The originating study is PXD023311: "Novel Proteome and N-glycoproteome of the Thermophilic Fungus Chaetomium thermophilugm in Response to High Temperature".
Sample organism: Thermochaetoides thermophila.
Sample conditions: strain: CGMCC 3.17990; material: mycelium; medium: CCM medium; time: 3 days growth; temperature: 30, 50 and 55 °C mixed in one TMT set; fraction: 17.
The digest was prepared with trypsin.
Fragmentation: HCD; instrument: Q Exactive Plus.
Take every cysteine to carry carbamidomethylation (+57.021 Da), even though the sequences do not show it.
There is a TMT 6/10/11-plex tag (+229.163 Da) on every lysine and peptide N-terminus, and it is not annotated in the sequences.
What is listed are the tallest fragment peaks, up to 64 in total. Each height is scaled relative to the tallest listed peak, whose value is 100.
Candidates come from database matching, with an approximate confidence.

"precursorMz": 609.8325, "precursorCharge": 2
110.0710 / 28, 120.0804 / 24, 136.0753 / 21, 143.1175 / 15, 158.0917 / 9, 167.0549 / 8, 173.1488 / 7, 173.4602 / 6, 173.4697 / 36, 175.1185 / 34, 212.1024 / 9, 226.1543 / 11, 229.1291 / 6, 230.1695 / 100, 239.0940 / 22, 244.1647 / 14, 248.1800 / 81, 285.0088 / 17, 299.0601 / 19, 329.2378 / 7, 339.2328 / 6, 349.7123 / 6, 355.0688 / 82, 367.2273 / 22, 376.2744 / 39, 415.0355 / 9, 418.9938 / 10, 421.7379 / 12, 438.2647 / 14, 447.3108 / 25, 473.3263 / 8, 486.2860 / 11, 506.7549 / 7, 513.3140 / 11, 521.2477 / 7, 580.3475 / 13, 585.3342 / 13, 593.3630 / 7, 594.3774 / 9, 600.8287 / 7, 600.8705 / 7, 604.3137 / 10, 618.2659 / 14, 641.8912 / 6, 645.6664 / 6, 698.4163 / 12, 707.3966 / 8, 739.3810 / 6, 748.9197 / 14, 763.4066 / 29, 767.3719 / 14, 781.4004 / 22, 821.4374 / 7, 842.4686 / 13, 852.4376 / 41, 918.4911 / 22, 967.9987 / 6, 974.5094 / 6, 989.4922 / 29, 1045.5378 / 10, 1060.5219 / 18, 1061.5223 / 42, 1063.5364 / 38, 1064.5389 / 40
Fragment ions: 175.1185 [y1 +R], 521.2477 [y5], 781.4004 [y7 +FL], 852.4376 [y8 +A], 367.2273 [b1 +H], 438.2647 [b2 +A], 585.3342 [b3 +F], 698.4163 [b4 +L], 349.7123 [b4++], 842.4686 [b6 +SG], 421.7379 [b6++], 158.0917 [y1-NH3], 229.1291 [y2-NH3], 339.2328 [a1], 600.8287 [precursor-H2O++], 110.0710 [imm. H], 120.0804 [imm. F], 230.1695 [cleaved tag]
Assignment: HAFLSGMAR 99%
Chemical formula: C51[13C]4H88N15[15N]O13S
Theoretical neutral mass: 1217.6542 Da
Precursor mass error: -3.1 ppm
Bonds covered: 6 of 8
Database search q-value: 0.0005
Protein: DM2 domain-containing protein (CTHT_0007300, G0RYN3)
Position in protein: 450-458
Taxon: Chaetomium thermophilum